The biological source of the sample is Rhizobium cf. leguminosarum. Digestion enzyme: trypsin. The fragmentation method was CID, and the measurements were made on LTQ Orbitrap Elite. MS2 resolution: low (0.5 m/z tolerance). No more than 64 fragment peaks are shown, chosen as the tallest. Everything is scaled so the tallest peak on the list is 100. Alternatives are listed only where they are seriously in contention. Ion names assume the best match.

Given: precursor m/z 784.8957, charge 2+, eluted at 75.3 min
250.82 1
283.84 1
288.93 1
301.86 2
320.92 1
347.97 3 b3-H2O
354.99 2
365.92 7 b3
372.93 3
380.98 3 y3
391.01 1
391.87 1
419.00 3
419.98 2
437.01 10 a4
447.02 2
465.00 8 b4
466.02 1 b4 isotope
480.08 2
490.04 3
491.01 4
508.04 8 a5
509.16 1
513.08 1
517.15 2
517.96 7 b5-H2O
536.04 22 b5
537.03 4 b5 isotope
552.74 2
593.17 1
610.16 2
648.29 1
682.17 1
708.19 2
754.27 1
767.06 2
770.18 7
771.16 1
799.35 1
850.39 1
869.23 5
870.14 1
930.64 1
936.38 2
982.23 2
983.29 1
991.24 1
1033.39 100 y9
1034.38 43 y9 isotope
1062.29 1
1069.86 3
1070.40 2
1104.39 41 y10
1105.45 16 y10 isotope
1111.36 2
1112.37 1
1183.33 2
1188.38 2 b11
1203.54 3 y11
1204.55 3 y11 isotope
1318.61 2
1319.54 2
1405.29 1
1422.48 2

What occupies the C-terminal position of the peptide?
Lysine, symbol K.

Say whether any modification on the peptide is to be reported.
No, none.

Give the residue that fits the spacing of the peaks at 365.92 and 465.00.
With a residue mass of 99.07, valine (V) matches the gap of 99.08.

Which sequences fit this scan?
YSDVAPDLDIVAYK - 0.99